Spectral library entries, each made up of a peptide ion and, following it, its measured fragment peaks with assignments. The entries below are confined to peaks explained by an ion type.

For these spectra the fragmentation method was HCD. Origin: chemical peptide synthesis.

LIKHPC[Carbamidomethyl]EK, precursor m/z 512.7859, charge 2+
[129.102,84] "y1-H2O"
[133.043,4] "imm. C(cam)"
[147.113,1] "y1"
[199.180,67] "a2"
[227.175,33] "b2"
[399.702,7] "y6²⁺"
[456.244,18] "y7²⁺"
[503.784,1] "precursor-H2O²⁺"
[652.291,4] "y5-H2O"
[670.302,19] "y5"
[780.387,2] "y6-H2O"
[781.372,1] "y6-NH3"
[798.396,100] "y6"
[850.469,1] "a7"
[861.433,1] "b7-NH3"
[878.459,13] "b7"
[911.480,14] "y7"
Probability correct: 95%

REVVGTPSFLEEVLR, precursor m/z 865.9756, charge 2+
[112.087,2] "imm. R-NH3"
[120.081,2] "imm. F"
[157.109,8] "y1-H2O"
[158.092,2] "y1-NH3"
[175.119,27] "y1"
[199.108,2] "int(TP)"
[269.124,3] "b2-NH3"
[271.176,7] "y2-NH3"
[286.152,4] "b2"
[288.204,2] "y2"
[370.247,2] "y3-NH3"
[387.271,12] "y3"
[484.287,3] "b4"
[516.315,14] "y4"
[543.804,3] "b10²⁺"
[599.320,2] "b11-H2O²⁺"
[608.325,4] "b11²⁺"
[642.359,8] "b6"
[672.848,4] "b12²⁺"
[739.417,9] "b7"
[826.448,3] "b8"
[856.970,24] "precursor-H2O²⁺"
[857.466,100] "precursor-NH3²⁺"
[973.506,5] "b9"
[974.526,2] "y8-H2O"
[1086.597,5] "b10"
[1089.602,9] "y9"
[1215.645,8] "b11"
[1247.661,6] "y11"
[1344.683,9] "b12"
[1346.729,4] "y12"
[1443.771,2] "b13"
[1444.778,3] "b13 13C"
[1445.798,3] "y13"
[1556.841,8] "b14"
[1557.816,6] "y14-NH3"
[1574.834,8] "y14"
Probability correct: 99%